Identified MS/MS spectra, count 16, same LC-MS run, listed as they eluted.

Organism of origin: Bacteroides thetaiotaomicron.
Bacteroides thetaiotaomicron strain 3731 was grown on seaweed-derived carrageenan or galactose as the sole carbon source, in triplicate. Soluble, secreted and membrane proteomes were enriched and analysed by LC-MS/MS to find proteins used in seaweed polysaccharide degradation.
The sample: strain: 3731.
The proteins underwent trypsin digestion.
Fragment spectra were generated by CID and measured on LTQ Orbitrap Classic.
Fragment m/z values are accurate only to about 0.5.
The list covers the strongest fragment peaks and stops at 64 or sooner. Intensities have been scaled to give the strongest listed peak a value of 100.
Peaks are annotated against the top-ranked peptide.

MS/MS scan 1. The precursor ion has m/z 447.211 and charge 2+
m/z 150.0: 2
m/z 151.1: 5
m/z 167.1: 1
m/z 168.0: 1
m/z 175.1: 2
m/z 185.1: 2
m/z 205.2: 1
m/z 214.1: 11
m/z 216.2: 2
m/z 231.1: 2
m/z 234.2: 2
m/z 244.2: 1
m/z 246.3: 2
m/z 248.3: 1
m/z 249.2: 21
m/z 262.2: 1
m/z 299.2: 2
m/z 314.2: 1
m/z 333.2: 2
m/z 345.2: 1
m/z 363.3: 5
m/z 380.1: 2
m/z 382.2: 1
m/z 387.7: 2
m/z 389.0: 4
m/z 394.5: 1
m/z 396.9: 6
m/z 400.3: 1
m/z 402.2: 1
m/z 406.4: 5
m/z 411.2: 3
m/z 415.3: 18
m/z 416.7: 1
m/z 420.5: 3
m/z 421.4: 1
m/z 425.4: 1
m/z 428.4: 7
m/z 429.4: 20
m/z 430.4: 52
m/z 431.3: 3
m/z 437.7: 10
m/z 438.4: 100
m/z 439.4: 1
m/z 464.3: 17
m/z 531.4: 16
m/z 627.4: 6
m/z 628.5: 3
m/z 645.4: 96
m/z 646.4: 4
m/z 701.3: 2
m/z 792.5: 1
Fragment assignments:
y1	175.1
b2	249.2
b3	363.3
y7++	396.9
y4	430.4
y4 M+1	431.3
precursor-H2O++	438.4
b4	464.3
y5	531.4
y6-H2O	627.4
y6-H2O M+1	628.5
y6	645.4
y6 M+1	646.4
Sequence: TM[+15.9949]NTPSAR
Estimated probability: 99%
Explained intensity: 73% | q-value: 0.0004 | From protein: Biopolymer transporter ExbB (tolQ_1, A0A0P0F9W5) | Organism: Bacteroides thetaiotaomicron | Observed mass: 892.407 Da

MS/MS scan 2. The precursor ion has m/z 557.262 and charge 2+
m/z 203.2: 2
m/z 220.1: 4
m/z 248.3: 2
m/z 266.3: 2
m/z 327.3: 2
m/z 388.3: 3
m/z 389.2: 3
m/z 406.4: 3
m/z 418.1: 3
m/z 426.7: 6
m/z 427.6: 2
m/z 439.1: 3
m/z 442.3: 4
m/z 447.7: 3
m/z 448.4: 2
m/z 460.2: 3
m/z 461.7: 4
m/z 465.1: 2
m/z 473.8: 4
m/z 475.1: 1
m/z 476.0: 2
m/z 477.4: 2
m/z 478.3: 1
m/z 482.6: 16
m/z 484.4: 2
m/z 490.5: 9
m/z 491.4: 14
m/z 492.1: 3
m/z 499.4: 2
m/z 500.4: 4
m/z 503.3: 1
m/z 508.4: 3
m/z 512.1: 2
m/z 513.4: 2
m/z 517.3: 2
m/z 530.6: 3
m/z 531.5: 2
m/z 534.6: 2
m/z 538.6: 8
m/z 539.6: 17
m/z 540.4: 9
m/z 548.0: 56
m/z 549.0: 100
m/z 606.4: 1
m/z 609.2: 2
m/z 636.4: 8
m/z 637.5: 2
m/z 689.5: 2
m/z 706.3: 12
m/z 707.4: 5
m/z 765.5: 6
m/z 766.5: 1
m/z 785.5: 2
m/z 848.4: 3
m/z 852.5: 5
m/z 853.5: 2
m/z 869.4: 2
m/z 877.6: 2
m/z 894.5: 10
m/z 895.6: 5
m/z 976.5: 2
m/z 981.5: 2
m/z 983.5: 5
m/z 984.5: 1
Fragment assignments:
y2	220.1
y4-H2O	460.2
b4-NH3 or b8++	491.4
b4	508.4
precursor-H2O++	548.0
b5	636.4
b5 M+1	637.5
b6	765.5
b6 M+1	766.5
y7	848.4
b7	894.5
b7 M+1	895.6
y8	976.5
b8	981.5
Sequence: HKELQEESN
Estimated probability: 99%
Explained intensity: 30% | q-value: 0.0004 | From protein: Na(+)-translocating NADH-quinone reductase subunit D (nqrD, A0A0P0FF06) | Organism: Bacteroides thetaiotaomicron | Observed mass: 1112.509 Da

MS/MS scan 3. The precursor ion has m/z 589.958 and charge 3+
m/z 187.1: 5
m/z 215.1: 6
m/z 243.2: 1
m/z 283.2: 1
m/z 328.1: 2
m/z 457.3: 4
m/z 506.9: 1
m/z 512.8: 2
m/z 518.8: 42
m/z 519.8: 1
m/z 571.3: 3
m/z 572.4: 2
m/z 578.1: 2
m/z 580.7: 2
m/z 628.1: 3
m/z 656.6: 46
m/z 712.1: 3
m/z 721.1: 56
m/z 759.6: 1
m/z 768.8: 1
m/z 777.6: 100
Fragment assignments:
a2	187.1
b2	215.1
b3	328.1
b4	457.3
y14+++	518.8
y12++	656.6
y13++	721.1
y14++	777.6
Sequence: DVLEGNQTAISHQEAR
Estimated probability: 90%
Explained intensity: 91% | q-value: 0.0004 | Observed mass: 1766.852 Da

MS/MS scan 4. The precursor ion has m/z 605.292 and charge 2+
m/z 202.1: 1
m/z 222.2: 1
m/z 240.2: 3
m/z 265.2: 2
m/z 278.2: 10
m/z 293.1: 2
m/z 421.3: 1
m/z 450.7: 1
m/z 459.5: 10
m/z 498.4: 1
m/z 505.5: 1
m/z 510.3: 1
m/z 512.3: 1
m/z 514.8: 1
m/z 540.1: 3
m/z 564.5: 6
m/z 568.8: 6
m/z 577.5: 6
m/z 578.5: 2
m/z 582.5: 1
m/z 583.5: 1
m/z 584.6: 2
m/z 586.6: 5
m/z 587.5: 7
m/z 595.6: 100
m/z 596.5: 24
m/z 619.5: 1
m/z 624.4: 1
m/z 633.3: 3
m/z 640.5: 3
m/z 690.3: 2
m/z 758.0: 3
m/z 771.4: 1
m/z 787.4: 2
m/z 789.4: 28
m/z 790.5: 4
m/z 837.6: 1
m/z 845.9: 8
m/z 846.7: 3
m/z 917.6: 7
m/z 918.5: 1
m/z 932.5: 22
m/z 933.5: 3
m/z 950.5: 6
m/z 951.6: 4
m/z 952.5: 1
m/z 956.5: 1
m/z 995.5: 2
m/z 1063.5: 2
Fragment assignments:
y2	278.2
b2	293.1
y8++	459.5
y5	577.5
y5 M+1	578.5
b5	633.3
y7	789.4
y7 M+1	790.5
y8	917.6
y8 M+1	918.5
b8	932.5
b8 M+1	933.5
b9	1063.5
Sequence: YEKPDIADMK
Estimated probability: 99%
Explained intensity: 32% | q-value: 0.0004 | Observed mass: 1208.569 Da

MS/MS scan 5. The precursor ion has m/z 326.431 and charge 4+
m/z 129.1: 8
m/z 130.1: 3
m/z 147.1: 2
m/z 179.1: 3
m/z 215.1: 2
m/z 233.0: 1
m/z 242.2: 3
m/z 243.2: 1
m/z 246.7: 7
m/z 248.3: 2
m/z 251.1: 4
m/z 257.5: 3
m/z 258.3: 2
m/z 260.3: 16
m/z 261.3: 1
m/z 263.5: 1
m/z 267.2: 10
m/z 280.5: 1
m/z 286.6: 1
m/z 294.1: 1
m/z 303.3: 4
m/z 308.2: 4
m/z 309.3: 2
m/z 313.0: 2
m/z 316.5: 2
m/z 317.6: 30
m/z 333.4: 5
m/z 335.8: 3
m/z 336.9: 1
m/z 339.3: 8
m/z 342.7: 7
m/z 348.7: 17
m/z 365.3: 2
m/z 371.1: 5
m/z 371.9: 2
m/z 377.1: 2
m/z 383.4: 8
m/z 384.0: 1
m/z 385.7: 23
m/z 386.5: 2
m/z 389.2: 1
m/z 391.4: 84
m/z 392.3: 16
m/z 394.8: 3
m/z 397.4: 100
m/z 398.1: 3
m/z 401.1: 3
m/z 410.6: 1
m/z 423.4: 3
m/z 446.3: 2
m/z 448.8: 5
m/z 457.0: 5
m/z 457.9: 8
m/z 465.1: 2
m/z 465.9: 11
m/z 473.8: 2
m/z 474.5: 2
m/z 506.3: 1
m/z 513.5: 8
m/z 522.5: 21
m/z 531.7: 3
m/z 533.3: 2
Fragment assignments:
y2	260.3
y5++	267.2
b5++	317.6
b9+++ or y9-H2O+++	348.7
b6++	385.7
y10+++	397.4
b9-H2O++	513.5
b9++ or y9-H2O++	522.5
y5	533.3
Sequence: IKDYIHSGEIK
Estimated probability: 99%
Explained intensity: 47% | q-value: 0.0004 | From protein: Biopolymer transporter ExbB (tolQ_1, A0A0P0F9W5) | Organism: Bacteroides thetaiotaomicron | Observed mass: 1301.695 Da

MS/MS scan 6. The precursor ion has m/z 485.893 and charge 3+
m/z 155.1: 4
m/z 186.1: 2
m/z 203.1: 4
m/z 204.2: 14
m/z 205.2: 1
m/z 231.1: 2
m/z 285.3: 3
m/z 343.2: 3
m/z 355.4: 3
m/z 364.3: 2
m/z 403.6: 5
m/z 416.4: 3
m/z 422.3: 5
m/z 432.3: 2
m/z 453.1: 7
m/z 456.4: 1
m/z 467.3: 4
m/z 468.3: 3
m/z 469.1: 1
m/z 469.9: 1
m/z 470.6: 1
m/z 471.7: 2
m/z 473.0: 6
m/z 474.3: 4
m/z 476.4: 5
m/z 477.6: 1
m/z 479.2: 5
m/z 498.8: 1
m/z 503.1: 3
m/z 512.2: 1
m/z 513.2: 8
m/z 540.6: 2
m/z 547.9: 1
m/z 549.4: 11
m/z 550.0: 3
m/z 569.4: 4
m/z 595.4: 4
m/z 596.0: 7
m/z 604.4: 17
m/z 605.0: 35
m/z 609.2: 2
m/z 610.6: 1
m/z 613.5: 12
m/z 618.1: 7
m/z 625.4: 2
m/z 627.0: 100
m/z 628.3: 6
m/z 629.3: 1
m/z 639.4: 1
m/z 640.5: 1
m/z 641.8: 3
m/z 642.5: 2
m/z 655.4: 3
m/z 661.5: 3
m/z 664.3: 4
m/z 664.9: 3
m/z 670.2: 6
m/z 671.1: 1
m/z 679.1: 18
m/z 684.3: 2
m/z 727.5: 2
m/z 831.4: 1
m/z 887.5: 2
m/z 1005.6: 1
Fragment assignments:
a2	203.1
y2	204.2
b2	231.1
y5++	285.3
y7++	416.4
b4-NH3	479.2
b8++	513.2
y9++	549.4
y10-H2O++	604.4
y10++	613.5
b10++	627.0
b11++	655.4
y11++	679.1
b7	887.5
Sequence: VMQHEFDHLDGK
Estimated probability: 99%
Explained intensity: 54% | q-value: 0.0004 | From protein: Peptide deformylase (def, Q8AAP4) | Organism: Bacteroides thetaiotaomicron | Observed mass: 1454.657 Da

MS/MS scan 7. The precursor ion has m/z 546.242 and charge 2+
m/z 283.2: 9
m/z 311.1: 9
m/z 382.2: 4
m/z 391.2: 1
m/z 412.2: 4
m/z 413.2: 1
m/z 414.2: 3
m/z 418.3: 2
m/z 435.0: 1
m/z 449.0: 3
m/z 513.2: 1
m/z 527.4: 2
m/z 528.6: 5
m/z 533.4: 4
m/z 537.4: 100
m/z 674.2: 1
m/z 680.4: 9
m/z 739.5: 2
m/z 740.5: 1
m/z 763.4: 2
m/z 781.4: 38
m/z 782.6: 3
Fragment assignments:
a2	283.2
b2	311.1
y6-H2O++	382.2
b3	412.2
b3 M+1	413.2
y3	418.3
y4	533.4
precursor-H2O++	537.4
y5	680.4
y6-H2O	763.4
y6	781.4
y6 M+1	782.6
Sequence: FYTFDNER
Estimated probability: 99%
Explained intensity: 89% | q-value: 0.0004 | Observed mass: 1090.469 Da

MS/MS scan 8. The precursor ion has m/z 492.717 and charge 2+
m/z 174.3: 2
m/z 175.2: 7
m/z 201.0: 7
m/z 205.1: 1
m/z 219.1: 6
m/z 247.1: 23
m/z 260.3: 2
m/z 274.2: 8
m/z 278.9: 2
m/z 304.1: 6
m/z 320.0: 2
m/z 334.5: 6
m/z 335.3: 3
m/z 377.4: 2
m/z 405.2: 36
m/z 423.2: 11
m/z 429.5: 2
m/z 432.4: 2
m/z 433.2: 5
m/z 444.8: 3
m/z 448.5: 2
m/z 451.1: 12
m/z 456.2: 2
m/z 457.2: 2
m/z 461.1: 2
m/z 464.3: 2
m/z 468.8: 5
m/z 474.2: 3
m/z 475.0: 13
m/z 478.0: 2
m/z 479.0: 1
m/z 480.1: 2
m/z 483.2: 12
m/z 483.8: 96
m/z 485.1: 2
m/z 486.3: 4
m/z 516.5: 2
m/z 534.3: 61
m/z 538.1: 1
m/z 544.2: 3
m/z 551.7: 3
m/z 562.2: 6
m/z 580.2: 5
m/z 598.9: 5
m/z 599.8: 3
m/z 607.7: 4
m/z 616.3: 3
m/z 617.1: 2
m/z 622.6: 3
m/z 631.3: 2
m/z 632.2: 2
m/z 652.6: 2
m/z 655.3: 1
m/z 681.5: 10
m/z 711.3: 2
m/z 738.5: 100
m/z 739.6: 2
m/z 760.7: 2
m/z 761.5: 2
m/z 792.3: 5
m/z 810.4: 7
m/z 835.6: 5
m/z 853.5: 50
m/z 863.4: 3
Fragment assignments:
y1	175.2
a2	219.1
b2	247.1
y2	274.2
b3	304.1
y3	405.2
a4	423.2
b4-H2O	433.2
b4	451.1
precursor-H2O++	483.8
y4	534.3
b5-H2O	562.2
b5	580.2
y5	681.5
y6	738.5
y6 M+1	739.6
b7-H2O	792.3
b7	810.4
y7	853.5
Sequence: MDGFEMVR
Estimated probability: 99%
Explained intensity: 77% | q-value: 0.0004 | Observed mass: 983.419 Da

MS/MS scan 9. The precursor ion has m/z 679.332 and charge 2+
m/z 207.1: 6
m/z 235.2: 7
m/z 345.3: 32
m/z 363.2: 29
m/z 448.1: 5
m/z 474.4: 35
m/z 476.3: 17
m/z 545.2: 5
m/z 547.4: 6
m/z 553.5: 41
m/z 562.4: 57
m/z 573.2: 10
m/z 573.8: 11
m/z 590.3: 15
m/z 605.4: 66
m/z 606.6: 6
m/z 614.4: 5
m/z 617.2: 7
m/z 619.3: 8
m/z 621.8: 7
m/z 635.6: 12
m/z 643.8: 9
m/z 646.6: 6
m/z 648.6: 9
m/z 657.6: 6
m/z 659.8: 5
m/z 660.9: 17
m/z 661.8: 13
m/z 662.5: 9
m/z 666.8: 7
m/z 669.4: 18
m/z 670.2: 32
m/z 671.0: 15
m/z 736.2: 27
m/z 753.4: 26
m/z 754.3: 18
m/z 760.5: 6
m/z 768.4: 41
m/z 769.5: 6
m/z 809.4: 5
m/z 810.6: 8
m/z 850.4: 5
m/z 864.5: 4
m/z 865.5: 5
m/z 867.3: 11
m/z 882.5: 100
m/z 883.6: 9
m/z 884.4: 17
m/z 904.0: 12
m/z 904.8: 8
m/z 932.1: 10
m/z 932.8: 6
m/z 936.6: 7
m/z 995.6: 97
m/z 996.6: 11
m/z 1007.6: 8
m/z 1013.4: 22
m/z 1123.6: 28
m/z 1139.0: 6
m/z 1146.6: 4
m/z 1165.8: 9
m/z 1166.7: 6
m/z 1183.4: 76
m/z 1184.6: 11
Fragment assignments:
a2	207.1
b2	235.2
y3	345.3
b3	363.2
y4	474.4
b4	476.3
y9-H2O++	553.5
y9++	562.4
b5-NH3	573.2
b5	590.3
y5	605.4
y5 M+1	606.6
y10++	643.8
precursor-H2O++	670.2
b6-NH3	736.2
b6	753.4
y6	768.4
y6 M+1	769.5
y7-H2O	864.5
y7-NH3	865.5
b7-NH3	867.3
y7	882.5
y7 M+1	883.6
b7	884.4
y8	995.6
y8 M+1	996.6
b8	1013.4
y9	1123.6
b10	1183.4
b10 M+1	1184.6
Sequence: AYQINYMEGLR
Estimated probability: 99%
Explained intensity: 75% | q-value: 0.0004 | Observed mass: 1356.649 Da

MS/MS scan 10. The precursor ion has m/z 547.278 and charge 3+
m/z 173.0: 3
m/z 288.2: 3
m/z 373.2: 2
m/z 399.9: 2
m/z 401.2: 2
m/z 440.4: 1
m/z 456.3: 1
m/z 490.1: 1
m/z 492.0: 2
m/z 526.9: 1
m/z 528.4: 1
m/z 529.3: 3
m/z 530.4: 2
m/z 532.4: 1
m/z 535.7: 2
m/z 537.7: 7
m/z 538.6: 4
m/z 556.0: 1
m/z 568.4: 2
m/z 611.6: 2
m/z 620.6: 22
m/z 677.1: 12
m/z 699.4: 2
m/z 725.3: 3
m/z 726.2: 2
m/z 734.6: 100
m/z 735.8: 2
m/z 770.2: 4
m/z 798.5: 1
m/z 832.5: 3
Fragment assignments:
b2	173.0
b3	288.2
y6	568.4
y12++	620.6
y13++	677.1
y14++	734.6
y15++	770.2
y8	798.5
Sequence: TADIEQALVMGAHGAR
Estimated probability: 99%
Explained intensity: 76% | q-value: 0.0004 | Observed mass: 1638.812 Da

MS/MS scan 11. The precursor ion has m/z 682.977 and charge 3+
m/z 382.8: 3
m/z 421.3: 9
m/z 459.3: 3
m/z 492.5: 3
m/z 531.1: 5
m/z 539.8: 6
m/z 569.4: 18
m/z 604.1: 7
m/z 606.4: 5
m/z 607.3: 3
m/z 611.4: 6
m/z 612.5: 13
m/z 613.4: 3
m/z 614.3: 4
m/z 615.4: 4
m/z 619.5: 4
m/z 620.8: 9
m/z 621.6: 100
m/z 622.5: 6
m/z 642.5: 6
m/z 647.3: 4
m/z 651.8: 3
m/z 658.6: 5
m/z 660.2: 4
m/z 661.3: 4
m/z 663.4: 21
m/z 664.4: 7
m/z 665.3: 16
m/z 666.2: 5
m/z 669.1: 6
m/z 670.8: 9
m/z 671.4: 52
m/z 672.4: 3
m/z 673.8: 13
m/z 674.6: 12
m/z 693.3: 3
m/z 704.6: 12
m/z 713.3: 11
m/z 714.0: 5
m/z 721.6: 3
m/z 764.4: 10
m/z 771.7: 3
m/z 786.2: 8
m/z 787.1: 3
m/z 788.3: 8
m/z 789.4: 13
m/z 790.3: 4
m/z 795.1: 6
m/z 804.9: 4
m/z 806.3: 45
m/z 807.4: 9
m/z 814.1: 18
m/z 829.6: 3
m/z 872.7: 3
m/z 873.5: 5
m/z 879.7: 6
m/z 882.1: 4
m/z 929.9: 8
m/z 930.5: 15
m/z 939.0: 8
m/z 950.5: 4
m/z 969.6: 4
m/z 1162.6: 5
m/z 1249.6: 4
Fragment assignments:
y3	421.3
b5	459.3
y4	492.5
y10++	539.8
y5	606.4
y11-H2O++	612.5
y11++	621.6
b12++	642.5
y6	663.4
y6 M+1	664.4
b7	693.3
y13-H2O++	704.6
y13++	713.3
y7	764.4
y14-H2O++	786.2
b8-NH3	789.4
b8-NH3 M+1	790.3
y14++	795.1
b8	806.3
b8 M+1	807.4
b16++	814.1
y16++	882.1
y17++	939.0
y9	950.5
b9	969.6
Sequence: GLNSSYAIYQDATGNAMDR
Estimated probability: 99%
Explained intensity: 54% | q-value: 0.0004 | From protein: Ketol-acid reductoisomerase (ilvC, A0A0P0FK32) | Organism: Bacteroides thetaiotaomicron | Observed mass: 2045.909 Da

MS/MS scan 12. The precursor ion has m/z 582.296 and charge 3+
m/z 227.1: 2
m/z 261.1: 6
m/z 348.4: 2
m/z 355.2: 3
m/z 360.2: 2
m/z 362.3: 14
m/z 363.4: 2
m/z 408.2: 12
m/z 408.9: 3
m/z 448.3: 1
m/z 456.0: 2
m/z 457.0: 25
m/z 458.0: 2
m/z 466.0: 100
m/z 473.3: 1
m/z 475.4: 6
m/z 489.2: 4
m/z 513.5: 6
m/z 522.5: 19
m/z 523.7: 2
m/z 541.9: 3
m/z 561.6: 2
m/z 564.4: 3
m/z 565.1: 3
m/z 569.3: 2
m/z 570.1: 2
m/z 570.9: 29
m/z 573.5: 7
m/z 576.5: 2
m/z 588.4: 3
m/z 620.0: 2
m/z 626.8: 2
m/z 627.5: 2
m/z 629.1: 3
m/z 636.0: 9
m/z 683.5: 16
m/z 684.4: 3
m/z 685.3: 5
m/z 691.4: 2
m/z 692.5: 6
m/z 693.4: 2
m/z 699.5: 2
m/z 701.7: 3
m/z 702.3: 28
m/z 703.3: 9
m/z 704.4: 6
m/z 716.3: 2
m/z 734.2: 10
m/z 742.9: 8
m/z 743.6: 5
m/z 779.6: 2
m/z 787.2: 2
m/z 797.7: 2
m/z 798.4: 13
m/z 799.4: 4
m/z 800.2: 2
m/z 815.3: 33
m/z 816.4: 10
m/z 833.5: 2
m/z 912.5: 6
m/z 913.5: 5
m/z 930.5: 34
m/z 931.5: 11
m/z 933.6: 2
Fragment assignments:
b3	360.2
y3	362.3
y3 M+1	363.4
b7++ or y7-H2O++	408.2
b8++ or y8-H2O++	457.0
y8++	466.0
y4	475.4
b4	489.2
y9++	522.5
b5	588.4
y11++	629.1
b11++	636.0
b12-H2O++	683.5
b12++	692.5
b6	702.3
b6 M+1	703.3
y13-H2O++ or b13-H2O++	734.2
y13++ or b13++	742.9
b7-NH3 or y14-H2O++	798.4
b7	815.3
b7 M+1	816.4
y7	833.5
b8	912.5
y8	930.5
y8 M+1	931.5
Sequence: MEVEVNLPEQTITNK
Estimated probability: 99%
Explained intensity: 74% | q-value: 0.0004 | From protein: 3-isopropylmalate dehydratase small subunit (leuD, A0A0P0FCJ6) | Organism: Bacteroides thetaiotaomicron | Observed mass: 1743.866 Da

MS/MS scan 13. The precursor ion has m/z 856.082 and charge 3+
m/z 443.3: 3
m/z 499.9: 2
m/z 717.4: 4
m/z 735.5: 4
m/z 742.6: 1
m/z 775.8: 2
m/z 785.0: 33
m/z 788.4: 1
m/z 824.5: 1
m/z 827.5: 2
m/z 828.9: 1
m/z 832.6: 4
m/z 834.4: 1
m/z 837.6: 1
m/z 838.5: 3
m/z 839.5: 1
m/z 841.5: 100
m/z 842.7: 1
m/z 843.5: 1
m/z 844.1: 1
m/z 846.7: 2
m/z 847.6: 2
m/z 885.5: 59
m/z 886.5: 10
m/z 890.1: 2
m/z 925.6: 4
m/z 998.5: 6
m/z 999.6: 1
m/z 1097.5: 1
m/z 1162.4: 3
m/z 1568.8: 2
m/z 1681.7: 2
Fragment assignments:
y8++	443.3
y9++	499.9
y6	717.4
b13++	735.5
b14++	785.0
y7	788.4
b15-H2O++	832.6
b15++	841.5
y8	885.5
y8 M+1	886.5
b16++	890.1
b17++	925.6
y9	998.5
y9 M+1	999.6
y21++	1162.4
b14	1568.8
b15	1681.7
Sequence: DQPLDTDYHEAIAVIPAPSEEQK
Estimated probability: 90%
Explained intensity: 91% | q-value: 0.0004 | From protein: Protein GrpE (grpE, Q8A8C4) | Organism: Bacteroides thetaiotaomicron | Observed mass: 2565.224 Da

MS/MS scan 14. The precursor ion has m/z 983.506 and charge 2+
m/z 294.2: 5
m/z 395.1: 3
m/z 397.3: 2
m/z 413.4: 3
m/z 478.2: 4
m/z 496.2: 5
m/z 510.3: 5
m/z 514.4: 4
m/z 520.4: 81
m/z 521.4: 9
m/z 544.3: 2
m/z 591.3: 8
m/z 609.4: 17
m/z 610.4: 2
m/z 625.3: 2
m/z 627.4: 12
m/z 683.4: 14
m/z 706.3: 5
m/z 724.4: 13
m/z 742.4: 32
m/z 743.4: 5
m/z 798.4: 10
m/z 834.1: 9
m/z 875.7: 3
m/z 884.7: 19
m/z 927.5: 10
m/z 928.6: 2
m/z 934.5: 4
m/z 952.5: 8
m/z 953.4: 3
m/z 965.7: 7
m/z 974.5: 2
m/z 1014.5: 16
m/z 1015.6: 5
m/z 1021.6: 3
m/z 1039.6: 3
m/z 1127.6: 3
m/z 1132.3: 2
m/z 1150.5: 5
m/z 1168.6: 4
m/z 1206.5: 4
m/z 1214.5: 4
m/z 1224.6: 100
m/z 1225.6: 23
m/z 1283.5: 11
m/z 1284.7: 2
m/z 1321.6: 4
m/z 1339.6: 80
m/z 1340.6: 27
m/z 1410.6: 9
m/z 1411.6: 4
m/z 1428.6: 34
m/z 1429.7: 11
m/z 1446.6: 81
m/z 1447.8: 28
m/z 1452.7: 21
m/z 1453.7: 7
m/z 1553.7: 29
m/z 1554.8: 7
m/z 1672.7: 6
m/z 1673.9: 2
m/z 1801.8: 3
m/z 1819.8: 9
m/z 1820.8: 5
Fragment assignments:
y2	294.2
b4-H2O	395.1
b4	413.4
b5-H2O	496.2
b5	514.4
y4	520.4
y4 M+1	521.4
b6-H2O	609.4
b6-H2O M+1	610.4
b6	627.4
y5	683.4
b7-H2O	724.4
b7	742.4
b7 M+1	743.4
y6	798.4
y14++	834.1
y15++	884.7
y7	927.5
y7 M+1	928.6
b9-H2O	934.5
b9	952.5
b9 M+1	953.4
precursor-H2O++	974.5
y8	1014.5
y8 M+1	1015.6
b10-H2O	1021.6
b10	1039.6
y9	1127.6
b11-H2O	1150.5
b11	1168.6
y10-H2O	1206.5
y10	1224.6
y10 M+1	1225.6
b12	1283.5
b12 M+1	1284.7
y11-H2O	1321.6
y11	1339.6
y11 M+1	1340.6
b13-H2O	1428.6
b13-H2O M+1	1429.7
b13	1446.6
b13 M+1	1447.8
y12	1452.7
y12 M+1	1453.7
y13	1553.7
y13 M+1	1554.8
b15	1672.7
b15 M+1	1673.9
b16-H2O	1801.8
b16	1819.8
b16 M+1	1820.8
Sequence: VVTITLDPLSEDYPEFK
Estimated probability: 99%
Explained intensity: 93% | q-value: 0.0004 | From protein: Peptide deformylase (def, Q8AAP4) | Organism: Bacteroides thetaiotaomicron | Observed mass: 1964.997 Da

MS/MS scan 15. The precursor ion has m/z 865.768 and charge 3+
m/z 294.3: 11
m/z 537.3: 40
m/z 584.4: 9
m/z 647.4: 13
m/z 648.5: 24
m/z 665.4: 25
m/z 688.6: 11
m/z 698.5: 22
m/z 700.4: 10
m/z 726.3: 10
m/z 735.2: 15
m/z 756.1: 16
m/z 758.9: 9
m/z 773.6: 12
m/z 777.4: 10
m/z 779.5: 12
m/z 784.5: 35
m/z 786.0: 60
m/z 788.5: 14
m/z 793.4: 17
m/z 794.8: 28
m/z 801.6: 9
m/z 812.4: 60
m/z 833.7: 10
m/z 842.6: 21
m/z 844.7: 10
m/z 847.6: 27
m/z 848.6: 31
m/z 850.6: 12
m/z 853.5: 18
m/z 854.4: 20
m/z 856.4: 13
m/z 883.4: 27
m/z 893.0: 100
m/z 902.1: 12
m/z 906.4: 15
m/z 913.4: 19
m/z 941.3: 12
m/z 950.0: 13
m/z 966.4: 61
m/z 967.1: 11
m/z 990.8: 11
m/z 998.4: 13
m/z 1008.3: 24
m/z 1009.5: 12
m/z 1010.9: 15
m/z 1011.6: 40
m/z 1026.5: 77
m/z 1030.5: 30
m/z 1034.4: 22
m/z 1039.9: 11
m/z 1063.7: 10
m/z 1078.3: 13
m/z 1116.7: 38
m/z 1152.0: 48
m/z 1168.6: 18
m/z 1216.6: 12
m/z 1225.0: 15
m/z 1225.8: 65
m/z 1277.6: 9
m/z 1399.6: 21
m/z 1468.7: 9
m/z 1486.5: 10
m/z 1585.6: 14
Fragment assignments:
y2	294.3
b5	584.4
y6-NH3	647.4
b6	698.5
b12++	700.4
b14-H2O++	784.5
b14++ or y7-H2O	793.4
b15-H2O++	848.6
b16++	893.0
y16++	906.4
b8	913.4
b17++	966.4
b9	1026.5
b18++	1030.5
b21++	1152.0
b22++	1225.0
b12	1399.6
b13-H2O	1468.7
b14	1585.6
Sequence: MEPILNSQLPEFSVQAFQNGAFK
Estimated probability: 90%
Explained intensity: 39% | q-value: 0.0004 | From protein: Alkyl hydroperoxide reductase C (BT_2812, Q8A3Z2) | Organism: Bacteroides thetaiotaomicron | Observed mass: 2594.282 Da

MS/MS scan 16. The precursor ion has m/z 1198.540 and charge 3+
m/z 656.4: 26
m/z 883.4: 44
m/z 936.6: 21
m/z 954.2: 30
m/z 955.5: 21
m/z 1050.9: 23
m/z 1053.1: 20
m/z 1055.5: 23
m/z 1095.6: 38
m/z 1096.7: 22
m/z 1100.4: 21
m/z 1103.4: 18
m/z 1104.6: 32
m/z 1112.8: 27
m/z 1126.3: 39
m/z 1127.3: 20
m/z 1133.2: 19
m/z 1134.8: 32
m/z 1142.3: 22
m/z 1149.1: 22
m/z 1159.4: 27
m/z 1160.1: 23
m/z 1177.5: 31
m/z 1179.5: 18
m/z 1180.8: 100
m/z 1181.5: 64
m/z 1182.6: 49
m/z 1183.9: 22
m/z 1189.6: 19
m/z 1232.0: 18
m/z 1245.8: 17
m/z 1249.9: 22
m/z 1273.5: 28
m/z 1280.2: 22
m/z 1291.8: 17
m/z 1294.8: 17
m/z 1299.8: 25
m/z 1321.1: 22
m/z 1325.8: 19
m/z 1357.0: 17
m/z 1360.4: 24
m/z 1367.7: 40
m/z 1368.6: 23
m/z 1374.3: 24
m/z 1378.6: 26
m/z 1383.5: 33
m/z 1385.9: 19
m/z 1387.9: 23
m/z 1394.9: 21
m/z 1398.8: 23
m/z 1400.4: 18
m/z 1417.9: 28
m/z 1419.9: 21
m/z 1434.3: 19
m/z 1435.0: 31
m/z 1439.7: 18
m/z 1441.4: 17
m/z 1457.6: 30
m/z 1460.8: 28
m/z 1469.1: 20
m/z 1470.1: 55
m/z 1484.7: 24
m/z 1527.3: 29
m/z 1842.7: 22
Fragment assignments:
b7 or y6	656.4
y8	883.4
b21-H2O++	1055.5
y10	1095.6
y10 M+1	1096.7
b13	1273.5
b26++	1299.8
y13	1367.7
y13 M+1	1368.6
b15	1457.6
b29-H2O++ or y28-H2O++	1460.8
b29++	1470.1
b30++	1527.3
Sequence: GGTPEDVANIATFLASDMSSYVSGQVIQVDGGM[+15.9949]NM[+15.9949]
Estimated probability: 90%
Explained intensity: 24% | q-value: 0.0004 | From protein: 3-oxoacyl-[acyl-carrier-protein] reductase (fabG, A0A0N7IAW6) | Organism: Bacteroides thetaiotaomicron | Observed mass: 3592.598 Da